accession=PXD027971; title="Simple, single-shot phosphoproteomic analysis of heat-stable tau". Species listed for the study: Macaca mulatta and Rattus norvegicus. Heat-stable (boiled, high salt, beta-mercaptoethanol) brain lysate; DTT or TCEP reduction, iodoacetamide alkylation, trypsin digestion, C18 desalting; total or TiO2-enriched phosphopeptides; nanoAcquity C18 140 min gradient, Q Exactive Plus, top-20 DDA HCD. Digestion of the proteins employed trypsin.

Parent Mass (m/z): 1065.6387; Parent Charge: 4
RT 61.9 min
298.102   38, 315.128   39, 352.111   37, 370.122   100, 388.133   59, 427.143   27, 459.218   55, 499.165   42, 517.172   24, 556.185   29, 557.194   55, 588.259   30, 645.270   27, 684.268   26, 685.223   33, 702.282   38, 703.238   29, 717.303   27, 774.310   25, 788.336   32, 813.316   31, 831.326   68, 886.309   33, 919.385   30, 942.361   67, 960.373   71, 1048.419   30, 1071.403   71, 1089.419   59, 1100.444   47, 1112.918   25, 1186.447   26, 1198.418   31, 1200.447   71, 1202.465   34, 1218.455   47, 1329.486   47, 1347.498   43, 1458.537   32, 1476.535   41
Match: EEEEGEKEEEEEGQEEEEEEDEGVKS(+79.97)DQAEEGGS(+79.97)EK - 90%
Modifications: phosphorylation on S26 and phosphorylation on S34; Formula: C160H245N41O91P2; Calculated monoisotopic mass: 4258.5279 Da; Precursor error: -0.5 ppm; Matched intensity: 77%; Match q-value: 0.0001; Order not fixed by the main ion series: G5-E6, G13-Q28, A29-E31, G32-K36
What each peak is: 557.19 y5; 886.31 y8; 1186.45 y30^3+; 388.13 b3; 517.17 b4; 703.24 b6; 831.33 b7; 960.37 b8; 1089.42 b9; 1218.46 b10; 1347.50 b11; 1476.54 b12; 459.22 y5-H3PO4; 588.26 y6-H3PO4; 717.30 y7-H3PO4; 788.34 y8-H3PO4; 1198.42 y11-H3PO4; 370.12 b3-H2O; 499.17 b4-H2O; 556.19 b5-H2O; 685.22 b6-H2O; 813.32 b7-H2O; 942.36 b8-H2O; 1071.40 b9-H2O; 1200.45 b10-H2O; 1329.49 b11-H2O; 1458.54 b12-H2O; 315.13 EGQ internal